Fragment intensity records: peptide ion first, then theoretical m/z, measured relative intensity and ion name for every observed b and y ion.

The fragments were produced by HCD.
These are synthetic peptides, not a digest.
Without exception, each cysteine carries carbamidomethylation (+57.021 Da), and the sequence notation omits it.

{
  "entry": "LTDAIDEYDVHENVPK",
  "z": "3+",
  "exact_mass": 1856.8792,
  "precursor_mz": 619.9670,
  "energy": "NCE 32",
  "msms": {"147.113": [13, "y1"],"215.139": [39, "b2"],"244.166": [100, "y2"],"330.166": [17, "b3"],"343.234": [6, "y3"],"362.193": [5, "y6^2+"],"401.203": [18, "b4"],"411.727": [7, "y7^2+"],"457.277": [9, "y4"],"469.241": [2, "y8^2+"],"514.287": [2, "b5"],"550.772": [11, "y9^2+"],"586.320": [14, "y5"],"615.293": [12, "y10^2+"],"672.807": [37, "y11^2+"],"723.378": [31, "y6"],"729.349": [18, "y12^2+"],"764.868": [12, "y13^2+"],"872.905": [11, "y15^2+"],"937.474": [21, "y8"],"1100.537": [18, "y9"],"1229.580": [10, "y10"],"1344.607": [26, "y11"],"1401.617": [7, "b12"],"1457.691": [2, "y12"]}
}

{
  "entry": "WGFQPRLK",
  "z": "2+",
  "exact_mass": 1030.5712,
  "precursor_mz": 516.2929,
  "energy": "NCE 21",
  "msms": {"147.113": [10, "y1"],"244.108": [32, "b2"],"260.197": [6, "y2"],"391.176": [22, "b3"],"394.742": [38, "y6^2+"],"416.298": [2, "y3"],"423.253": [25, "y7^2+"],"443.240": [3, "b7^2+"],"513.351": [100, "y4"],"519.235": [35, "b4"],"641.409": [33, "y5"],"788.478": [21, "y6"],"845.499": [29, "y7"],"885.473": [7, "b7"]}
}

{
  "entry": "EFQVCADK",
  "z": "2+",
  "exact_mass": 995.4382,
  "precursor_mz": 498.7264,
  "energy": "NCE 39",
  "msms": {"147.113": [57, "y1"],"247.107": [5, "y4^2+"],"262.140": [100, "y2"],"277.118": [3, "b2"],"333.177": [73, "y3"],"405.177": [3, "b3"],"493.208": [97, "y4"],"592.276": [38, "y5"],"720.334": [9, "y6"]}
}

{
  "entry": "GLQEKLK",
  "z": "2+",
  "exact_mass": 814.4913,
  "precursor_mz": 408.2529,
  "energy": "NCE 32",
  "msms": {"147.113": [38, "y1"],"171.113": [41, "b2"],"260.197": [33, "y2"],"299.171": [15, "b3"],"323.200": [17, "y5^2+"],"379.742": [13, "y6^2+"],"388.292": [32, "y3"],"517.334": [59, "y4"],"645.393": [100, "y5"]}
}

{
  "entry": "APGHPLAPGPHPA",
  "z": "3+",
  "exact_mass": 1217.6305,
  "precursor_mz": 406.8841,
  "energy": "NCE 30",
  "msms": {"169.097": [6, "b2"],"187.108": [59, "y2"],"226.119": [2, "b3"],"287.161": [30, "b6^2+"],"288.150": [58, "y6^2+"],"322.679": [3, "b7^2+"],"323.669": [3, "y7^2+"],"324.167": [8, "y3"],"363.178": [15, "b4"],"421.219": [9, "y4"],"428.737": [6, "y9^2+"],"460.230": [8, "b5"],"478.241": [22, "y5"],"497.267": [2, "y10^2+"],"525.778": [3, "y11^2+"],"573.314": [32, "b6"],"574.304": [20, "y12^2+"],"575.294": [100, "y6"],"644.352": [9, "b7"],"646.331": [22, "y7"],"759.415": [5, "y8"],"798.426": [3, "b9"],"856.468": [42, "y9"]}
}

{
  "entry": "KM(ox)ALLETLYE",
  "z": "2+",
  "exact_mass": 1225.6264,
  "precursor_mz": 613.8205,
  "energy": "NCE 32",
  "msms": {"148.060": [37, "y1"],"311.124": [100, "y2"],"347.175": [2, "b3"],"351.696": [5, "b6^2+"],"402.220": [6, "b7^2+"],"424.208": [2, "y3"],"460.259": [12, "b4"],"573.343": [16, "b5"],"702.385": [22, "b6"],"803.433": [56, "b7"],"916.517": [67, "b8"],"1079.581": [3, "b9"]}
}

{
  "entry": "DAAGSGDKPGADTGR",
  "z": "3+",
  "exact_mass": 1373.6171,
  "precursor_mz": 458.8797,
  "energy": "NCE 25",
  "msms": {"187.071": [48, "b2"],"258.108": [13, "b3"],"315.130": [4, "b4"],"333.188": [8, "y3"],"337.167": [1, "y7^2+"],"401.214": [6, "y8^2+"],"458.728": [8, "y9^2+"],"487.239": [20, "y10^2+"],"530.755": [29, "y11^2+"],"559.265": [100, "y12^2+"],"576.274": [2, "y6"],"594.784": [82, "y13^2+"],"673.326": [19, "y7"]}
}

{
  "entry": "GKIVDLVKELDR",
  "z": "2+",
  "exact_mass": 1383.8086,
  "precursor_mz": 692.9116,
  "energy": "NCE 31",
  "msms": {"175.119": [87, "y1"],"186.124": [66, "b2"],"290.146": [100, "y2"],"299.208": [31, "b3"],"398.276": [18, "b4"],"403.230": [8, "y3"],"436.764": [2, "y7^2+"],"494.277": [7, "y8^2+"],"513.303": [16, "b5"],"532.273": [14, "y4"],"543.811": [17, "y9^2+"],"600.353": [38, "y10^2+"],"626.387": [8, "b6"],"660.367": [28, "y5"],"664.401": [7, "y11^2+"],"725.456": [6, "b7"],"759.436": [23, "y6"],"872.520": [25, "y7"],"982.593": [2, "b9"],"987.547": [42, "y8"],"1086.615": [43, "y9"],"1199.699": [12, "y10"],"1210.704": [6, "b11"]}
}

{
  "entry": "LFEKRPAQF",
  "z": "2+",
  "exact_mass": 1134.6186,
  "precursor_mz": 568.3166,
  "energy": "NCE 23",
  "msms": {"166.086": [16, "y1"],"261.160": [51, "b2"],"294.145": [6, "y2"],"373.719": [5, "y6^2+"],"390.202": [21, "b3"],"421.748": [3, "b7^2+"],"438.240": [49, "y7^2+"],"462.235": [32, "y4"],"485.777": [100, "b8^2+"],"511.775": [92, "y8^2+"],"618.336": [34, "y5"],"674.398": [42, "b5"],"746.431": [53, "y6"],"842.488": [9, "b7"],"875.473": [92, "y7"],"970.547": [6, "b8"],"1022.542": [6, "y8"]}
}

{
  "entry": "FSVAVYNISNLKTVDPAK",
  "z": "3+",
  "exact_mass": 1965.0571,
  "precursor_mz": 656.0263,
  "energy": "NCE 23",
  "msms": {"147.113": [2, "y1"],"235.108": [20, "b2"],"315.203": [21, "y3"],"334.176": [9, "b3"],"405.213": [18, "b4"],"430.230": [2, "y4"],"493.287": [3, "y9^2+"],"504.282": [8, "b5"],"536.803": [5, "y10^2+"],"593.346": [4, "y11^2+"],"630.346": [3, "y6"],"650.367": [27, "y12^2+"],"731.899": [84, "y13^2+"],"758.441": [2, "y7"],"781.433": [62, "y14^2+"],"816.951": [100, "y15^2+"],"826.438": [3, "b15^2+"],"866.486": [43, "y16^2+"],"910.002": [19, "y17^2+"],"985.568": [2, "y9"],"1072.600": [3, "y10"]}
}

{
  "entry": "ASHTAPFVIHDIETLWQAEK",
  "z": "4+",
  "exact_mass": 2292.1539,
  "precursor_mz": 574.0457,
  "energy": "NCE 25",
  "msms": {"147.113": [5, "y1"],"238.129": [3, "y4^2+"],"276.155": [3, "y2"],"296.135": [3, "b3"],"331.169": [25, "y5^2+"],"347.193": [17, "y3"],"387.711": [8, "y6^2+"],"397.183": [4, "b4"],"406.208": [3, "b8^2+"],"468.220": [11, "b5"],"475.251": [29, "y4"],"507.256": [4, "b14^3+"],"531.280": [3, "b10^2+"],"588.793": [9, "b11^2+"],"606.977": [3, "b16^3+"],"645.336": [22, "b12^2+"],"661.330": [100, "y5"],"673.343": [1, "b18^3+"],"709.857": [44, "b13^2+"],"712.341": [4, "b7"],"741.883": [1, "y12^2+"],"760.381": [76, "b14^2+"],"774.414": [12, "y6"],"791.417": [3, "y13^2+"],"811.410": [2, "b8"],"816.923": [18, "b15^2+"],"875.462": [8, "y7"],"909.962": [3, "b16^2+"],"924.494": [3, "b9"]}
}

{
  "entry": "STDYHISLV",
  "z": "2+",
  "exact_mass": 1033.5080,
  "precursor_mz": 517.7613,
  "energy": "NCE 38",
  "msms": {"118.086": [91, "y1"],"189.087": [48, "b2"],"231.170": [24, "y2"],"302.622": [1, "b5^2+"],"304.114": [21, "b3"],"318.202": [2, "y3"],"359.164": [3, "b6^2+"],"467.177": [6, "b4"],"568.345": [12, "y5"],"604.236": [100, "b5"],"717.320": [52, "b6"],"731.409": [3, "y6"],"804.352": [36, "b7"],"846.436": [5, "y7"],"917.436": [3, "b8"]}
}

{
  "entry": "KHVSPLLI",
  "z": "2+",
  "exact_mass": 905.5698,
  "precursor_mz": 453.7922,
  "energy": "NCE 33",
  "msms": {"132.102": [48, "y1"],"245.186": [36, "y2"],"266.161": [20, "b2"],"275.161": [20, "b5^2+"],"331.703": [19, "b6^2+"],"365.230": [20, "b3"],"388.245": [6, "b7^2+"],"452.262": [20, "b4"],"455.323": [3, "y4"],"549.314": [7, "b5"],"662.398": [100, "b6"],"775.482": [37, "b7"]}
}